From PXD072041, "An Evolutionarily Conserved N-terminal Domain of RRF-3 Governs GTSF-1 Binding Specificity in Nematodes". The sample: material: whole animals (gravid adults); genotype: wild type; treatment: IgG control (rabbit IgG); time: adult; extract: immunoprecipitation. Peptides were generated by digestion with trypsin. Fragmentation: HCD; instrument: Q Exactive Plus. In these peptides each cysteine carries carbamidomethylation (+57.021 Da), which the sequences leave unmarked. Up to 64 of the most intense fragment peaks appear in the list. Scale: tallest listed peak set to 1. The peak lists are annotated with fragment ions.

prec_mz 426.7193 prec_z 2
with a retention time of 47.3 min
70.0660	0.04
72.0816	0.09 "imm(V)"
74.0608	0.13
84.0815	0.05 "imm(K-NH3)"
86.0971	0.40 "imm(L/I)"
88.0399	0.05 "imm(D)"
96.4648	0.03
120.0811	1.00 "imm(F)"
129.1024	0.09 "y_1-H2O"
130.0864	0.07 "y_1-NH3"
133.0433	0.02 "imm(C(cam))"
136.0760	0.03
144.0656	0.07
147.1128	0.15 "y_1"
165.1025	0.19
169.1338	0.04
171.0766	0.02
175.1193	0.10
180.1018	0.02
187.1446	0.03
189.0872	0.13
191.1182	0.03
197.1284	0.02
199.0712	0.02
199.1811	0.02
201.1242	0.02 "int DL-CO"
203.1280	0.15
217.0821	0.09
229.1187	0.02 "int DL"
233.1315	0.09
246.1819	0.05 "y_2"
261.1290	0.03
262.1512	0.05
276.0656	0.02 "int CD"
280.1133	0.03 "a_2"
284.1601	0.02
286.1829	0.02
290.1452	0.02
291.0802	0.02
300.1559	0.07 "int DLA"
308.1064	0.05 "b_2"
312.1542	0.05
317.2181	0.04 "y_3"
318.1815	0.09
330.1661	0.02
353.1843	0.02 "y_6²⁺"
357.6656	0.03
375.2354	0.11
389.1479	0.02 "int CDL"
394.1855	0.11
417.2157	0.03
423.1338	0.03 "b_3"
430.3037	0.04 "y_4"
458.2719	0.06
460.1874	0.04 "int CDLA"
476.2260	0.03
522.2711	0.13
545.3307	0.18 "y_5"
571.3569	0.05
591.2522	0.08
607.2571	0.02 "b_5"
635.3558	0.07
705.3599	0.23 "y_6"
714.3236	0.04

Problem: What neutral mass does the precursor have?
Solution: It is 851.424 Da, since (m/z − 1.00728) × 2 gives that value.

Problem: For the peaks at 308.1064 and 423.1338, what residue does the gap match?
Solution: Gap: 115.0274 | Match: aspartate (D) | Residue mass: 115.0269

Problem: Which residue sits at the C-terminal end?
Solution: Lysine, symbol K.

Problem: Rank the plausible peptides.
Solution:
#1 FCDLAVK (near certain, 99%)

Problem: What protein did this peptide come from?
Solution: pyruvate carboxylase (L5515_007763, A0AAE9F443, Caenorhabditis briggsae), residues 738 to 744; it is shared, with other genes numbering 3.

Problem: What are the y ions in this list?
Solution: y1, y2, y3, y4, y5 and y6.

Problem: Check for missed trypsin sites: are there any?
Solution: Zero missed sites.